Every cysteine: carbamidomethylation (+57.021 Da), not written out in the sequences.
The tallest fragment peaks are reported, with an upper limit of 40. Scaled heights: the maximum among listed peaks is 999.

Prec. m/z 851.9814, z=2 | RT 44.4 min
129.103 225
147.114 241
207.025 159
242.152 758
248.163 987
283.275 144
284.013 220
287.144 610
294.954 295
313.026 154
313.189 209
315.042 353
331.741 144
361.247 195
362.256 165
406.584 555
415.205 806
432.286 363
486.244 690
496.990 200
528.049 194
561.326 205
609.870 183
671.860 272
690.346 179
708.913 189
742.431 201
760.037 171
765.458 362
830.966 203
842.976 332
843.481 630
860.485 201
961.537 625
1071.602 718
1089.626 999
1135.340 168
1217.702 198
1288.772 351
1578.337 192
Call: [Acetyl]-MLQAKKTEVAEALTK
Probability correct: 99%
Also possible: n/a
Modifications: acetylation on the N-terminus | Precursor mass error: +8.7 ppm | Cleavages seen: 13 of 14 | Taxon: Homo sapiens | Precursor neutral mass: 1701.948 Da
Peak identities: 129.103 [y1-H2O], 147.114 [y1], 242.152 [internal LQ], 248.163 [y2], 287.144 [b2], 313.189 [internal LQA], 361.247 [y3], 415.205 [b3], 432.286 [y4], 486.244 [b4], 561.326 [y5], 671.860 [b12++], 708.913 [y13++], 742.431 [b6], 765.458 [y14++], 842.976 [parent-H2O++], 843.481 [b7], 860.485 [y8], 961.537 [y9], 1071.602 [b9], 1089.626 [y10], 1217.702 [y11], 1288.772 [y12]

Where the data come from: Organism of origin: Homo sapiens. Proteins were proteolysed with trypsin. The data were collected using HCD fragmentation.